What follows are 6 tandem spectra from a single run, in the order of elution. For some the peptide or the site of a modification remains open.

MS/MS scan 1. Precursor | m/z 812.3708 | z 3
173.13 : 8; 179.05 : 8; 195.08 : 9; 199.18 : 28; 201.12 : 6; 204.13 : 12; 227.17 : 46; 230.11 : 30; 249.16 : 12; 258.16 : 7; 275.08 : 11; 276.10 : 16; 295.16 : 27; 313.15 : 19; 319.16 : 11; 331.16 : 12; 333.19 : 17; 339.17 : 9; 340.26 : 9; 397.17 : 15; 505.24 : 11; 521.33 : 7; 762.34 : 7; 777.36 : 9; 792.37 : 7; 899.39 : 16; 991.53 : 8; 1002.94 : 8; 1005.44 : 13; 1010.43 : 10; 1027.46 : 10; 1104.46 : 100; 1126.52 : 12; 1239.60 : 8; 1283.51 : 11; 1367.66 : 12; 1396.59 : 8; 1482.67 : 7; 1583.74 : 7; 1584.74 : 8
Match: TQTVC[Carbamidomethyl]NFTDGALVQHQEWDGK isolated at M+1
Confidence: 0.70
Alternative assignments: TQTVC[Carbamidomethyl]N[Deamidated]FTDGALVQHQEWDGK 0.15
The 1 Da shift has two readings: isotope or deamidation.
Identified fragments (best match): 230.11 (b2); 313.15 (b3-H2O); 899.39 (y7); 204.13 (y2); 331.16 (b3); 1126.52 (y9); 1367.66 (y12); 319.16 (y3); 505.24 (y4); 1027.46 (y8); 1010.43 (y8-NH3); 1239.60 (y10); 1584.74 (y14 13C); 1002.94 (y17++); 762.34 (y6); 792.37 (y14++); 1583.74 (y14); 1482.67 (y13)

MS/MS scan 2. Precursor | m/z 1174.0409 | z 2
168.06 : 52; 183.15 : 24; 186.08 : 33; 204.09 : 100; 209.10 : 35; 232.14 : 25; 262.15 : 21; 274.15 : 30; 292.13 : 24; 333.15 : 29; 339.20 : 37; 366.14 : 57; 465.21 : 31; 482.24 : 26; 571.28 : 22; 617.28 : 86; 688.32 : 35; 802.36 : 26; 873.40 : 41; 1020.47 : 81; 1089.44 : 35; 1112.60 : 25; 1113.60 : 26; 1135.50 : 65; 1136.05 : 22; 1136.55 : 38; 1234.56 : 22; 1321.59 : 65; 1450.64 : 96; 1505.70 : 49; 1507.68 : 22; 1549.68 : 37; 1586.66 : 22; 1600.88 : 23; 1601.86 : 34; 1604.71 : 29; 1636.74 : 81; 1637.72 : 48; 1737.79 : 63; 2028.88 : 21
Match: K[Carbamyl]FYQTSVESVDFANAPEESR
Confidence: 0.50
Alternative assignments: [Carbamyl]-KFYQTSVESVDFANAPEESR 0.40
Localization is not certain.
Protein: Serpin B3 (SERPINB3, P29508) | Location: 125-144 | Organism: Homo sapiens
Identified fragments (best match): 1450.64 (y13); 617.28 (y5); 1636.74 (y15); 1020.47 (y9); 1135.50 (y10); 1321.59 (y12); 1737.79 (y16); 873.40 (y8); 1549.68 (y14); 688.32 (y6); 465.21 (b3-NH3); 333.15 (int. FAN); 482.24 (b3); 802.36 (y7); 292.13 (int. YQ); 1234.56 (y11); 262.15 (y2); 2028.88 (y18)

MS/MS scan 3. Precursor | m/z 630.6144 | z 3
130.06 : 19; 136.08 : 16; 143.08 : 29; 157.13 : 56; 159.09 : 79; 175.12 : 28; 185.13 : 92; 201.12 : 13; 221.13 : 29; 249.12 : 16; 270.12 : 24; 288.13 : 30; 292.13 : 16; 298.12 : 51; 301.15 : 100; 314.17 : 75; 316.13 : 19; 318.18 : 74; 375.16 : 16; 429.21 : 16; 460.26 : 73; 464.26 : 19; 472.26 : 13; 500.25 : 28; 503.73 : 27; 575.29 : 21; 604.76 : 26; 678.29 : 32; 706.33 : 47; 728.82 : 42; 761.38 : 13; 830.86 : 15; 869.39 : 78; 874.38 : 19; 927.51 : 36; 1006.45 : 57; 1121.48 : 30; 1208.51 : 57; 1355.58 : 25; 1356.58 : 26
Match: AASGFTFSDHYMDWVR
Confidence: 0.99
Formula: C86H116N22O25S | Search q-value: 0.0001 | Protein: Immunoglobulin heavy variable 3-72 (IGHV3-72, A0A0B4J1Y9) | Location: 42-57 | Organism: Homo sapiens | Stretches of unproven order: G4-F5, W14-V15
Identified fragments: 159.09 (imm(W)); 869.39 (y6); 460.26 (y3); 1208.51 (y9); 1006.45 (y7); 706.33 (y5); 728.82 (y11++); 678.29 (y10++); 1121.48 (y8); 221.13 (int. FT-CO); 143.08 (b2); 175.12 (y1); 503.73 (y7++); 604.76 (y9++); 1356.58 (y10 13C); 1355.58 (y10); 575.29 (y4); 874.38 (y14++); 249.12 (int. FT); 136.08 (imm(Y)); 292.13 (int. SGF); 830.86 (y13++)

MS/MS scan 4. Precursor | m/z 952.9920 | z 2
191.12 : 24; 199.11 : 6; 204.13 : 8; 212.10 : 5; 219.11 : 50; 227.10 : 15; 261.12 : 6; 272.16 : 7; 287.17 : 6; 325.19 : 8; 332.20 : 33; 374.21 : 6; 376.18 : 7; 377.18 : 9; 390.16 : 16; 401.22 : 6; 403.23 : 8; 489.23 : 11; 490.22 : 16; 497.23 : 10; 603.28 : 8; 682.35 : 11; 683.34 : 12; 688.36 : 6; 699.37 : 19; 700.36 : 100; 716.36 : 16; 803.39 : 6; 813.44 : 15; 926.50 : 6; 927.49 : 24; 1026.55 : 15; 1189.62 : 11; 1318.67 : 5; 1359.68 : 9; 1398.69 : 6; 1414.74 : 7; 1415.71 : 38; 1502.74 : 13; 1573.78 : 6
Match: AFLASPEYVNLPINGN[Deamidated]GK
Confidence: 0.95
Formula: C87H133N21O27 | Protein: Glutathione S-transferase P (GSTP1, P09211) | Location: 192-209 | Organism: Homo sapiens | Stretches of unproven order: A1-F2, P12-N14, G15-N16, G17-K18
Identified fragments: 700.36 (y7); 219.11 (b2); 1415.71 (y13); 332.20 (b3); 927.49 (y9); 191.12 (a2); 716.36 (b7); 390.16 (int. PEY); 227.10 (int. PE); 813.44 (y8); 1026.55 (y10); 1502.74 (y14); 683.34 (y7-NH3); 1189.62 (y11); 489.23 (int. PEYV); 497.23 (int. PINGN[Deamidated]); 377.18 (int. YVN); 325.19 (int. NLP); 603.28 (int. PEYVN); 403.23 (b4); 204.13 (y2); 272.16 (int. LAS); 376.18 (y4); 199.11 (int. PE-CO); 1398.69 (y13-NH3); 688.36 (a7); 1573.78 (y15); 1318.67 (y12)

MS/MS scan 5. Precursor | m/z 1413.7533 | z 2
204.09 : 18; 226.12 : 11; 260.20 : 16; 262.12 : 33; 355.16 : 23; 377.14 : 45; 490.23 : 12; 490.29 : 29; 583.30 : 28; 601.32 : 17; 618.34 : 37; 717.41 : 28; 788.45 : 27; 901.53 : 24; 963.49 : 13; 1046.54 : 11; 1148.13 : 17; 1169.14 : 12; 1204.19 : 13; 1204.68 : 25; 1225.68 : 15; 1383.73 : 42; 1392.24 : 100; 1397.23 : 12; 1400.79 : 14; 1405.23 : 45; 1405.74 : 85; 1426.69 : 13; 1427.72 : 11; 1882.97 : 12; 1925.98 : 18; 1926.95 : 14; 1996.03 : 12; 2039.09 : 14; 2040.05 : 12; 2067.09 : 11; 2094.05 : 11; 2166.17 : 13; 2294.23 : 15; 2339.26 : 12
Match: NFDIPK[Carbamyl]SVRPNDEVTAVLAVQTELK
Confidence: 0.25
Identified fragments: 1405.74 (precursor-NH3++ 13C); 1405.23 (precursor-NH3++); 377.14 (b3); 618.34 (y5); 262.12 (b2); 490.29 (y4); 717.41 (y6); 788.45 (y7); 901.53 (y8); 1925.98 (b17); 601.32 (y5-NH3); 260.20 (y2); 1225.68 (y22++); 1400.79 (y13); 2039.09 (b18); 963.49 (b17++); 1426.69 (b12); 490.23 (b4); 1169.14 (y21++); 1046.54 (b19-H2O++)

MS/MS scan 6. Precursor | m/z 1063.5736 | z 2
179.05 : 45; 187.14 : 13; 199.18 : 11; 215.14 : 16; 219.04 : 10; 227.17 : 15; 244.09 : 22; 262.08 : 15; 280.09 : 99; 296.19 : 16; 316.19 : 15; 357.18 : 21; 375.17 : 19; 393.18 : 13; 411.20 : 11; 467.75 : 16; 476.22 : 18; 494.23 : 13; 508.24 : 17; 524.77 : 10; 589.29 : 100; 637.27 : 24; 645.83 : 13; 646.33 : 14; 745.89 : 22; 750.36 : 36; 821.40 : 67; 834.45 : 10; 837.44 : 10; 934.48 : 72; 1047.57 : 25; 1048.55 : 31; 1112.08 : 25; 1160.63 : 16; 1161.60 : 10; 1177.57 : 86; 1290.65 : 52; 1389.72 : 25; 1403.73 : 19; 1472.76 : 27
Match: PPSEELALNELVTLTC[Carbamidomethyl]LAR
Confidence: 0.60
Identified fragments: 393.18 (b4-H2O); 834.45 (y7); 837.44 (b8)

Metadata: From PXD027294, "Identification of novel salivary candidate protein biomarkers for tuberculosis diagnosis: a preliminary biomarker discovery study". The biological source of the sample is Homo sapiens. Saliva from people presenting with symptoms suggestive of tuberculosis was profiled by label-free shotgun proteomics to find candidate diagnostic protein biomarkers. Eleven confirmed TB cases were age-matched with eleven patients with other respiratory diseases, and pooled TB and non-TB samples were also run. Recorded for this sample: material: saliva. Cleaved with trypsin. Spectra from Q Exactive, fragmentation method HCD.